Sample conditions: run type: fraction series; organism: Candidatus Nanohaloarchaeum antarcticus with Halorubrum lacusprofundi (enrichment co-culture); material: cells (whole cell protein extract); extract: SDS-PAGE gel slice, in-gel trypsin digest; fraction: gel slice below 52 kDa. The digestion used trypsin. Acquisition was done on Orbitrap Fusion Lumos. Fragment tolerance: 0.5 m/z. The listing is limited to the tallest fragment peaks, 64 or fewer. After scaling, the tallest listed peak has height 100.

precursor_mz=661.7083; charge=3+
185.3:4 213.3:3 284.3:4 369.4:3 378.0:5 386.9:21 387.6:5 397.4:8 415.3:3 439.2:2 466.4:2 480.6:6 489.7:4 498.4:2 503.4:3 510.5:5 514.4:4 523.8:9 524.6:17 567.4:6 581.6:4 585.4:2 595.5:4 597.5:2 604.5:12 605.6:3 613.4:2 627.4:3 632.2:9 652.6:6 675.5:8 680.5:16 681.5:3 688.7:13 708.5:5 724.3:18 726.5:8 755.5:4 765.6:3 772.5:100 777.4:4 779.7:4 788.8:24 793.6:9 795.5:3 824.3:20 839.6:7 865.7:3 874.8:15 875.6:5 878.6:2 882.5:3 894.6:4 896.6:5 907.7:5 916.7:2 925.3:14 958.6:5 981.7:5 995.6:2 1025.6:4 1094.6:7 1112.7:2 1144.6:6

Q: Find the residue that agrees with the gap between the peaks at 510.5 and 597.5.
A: The spacing of 87.0 matches serine (S), whose residue mass is 87.0.

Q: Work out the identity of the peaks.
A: y4 = 503.4, y5 +T = 604.5, y6 +A = 675.5, y7 +P = 772.5, y7(2+) = 386.9, y9 +SV = 958.6, y11 +GE = 1144.6, b2 +VI = 213.3, b3 +A = 284.3, b4 +L = 397.4, b5 +L = 510.5, b6 +S = 597.5, b7 +E = 726.5, b8 +L = 839.6, b10 +GE = 1025.6, b11 +S = 1112.7, b7-H2O = 708.5, b9-H2O = 878.6, a2 = 185.3, a4 = 369.4, y5 M+1 = 605.6

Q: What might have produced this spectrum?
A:
1. VIALLSELGESVPATTINR | 99%

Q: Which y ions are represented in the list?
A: y4, y5, y6, y7, y9 and y11.

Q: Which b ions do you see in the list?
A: b2, b3, b4, b5, b6, b7, b8, b10 and b11.

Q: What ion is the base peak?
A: The signal at m/z 772.5 corresponds to y7, namely the last 7 residues (PATTINR), charge 1+.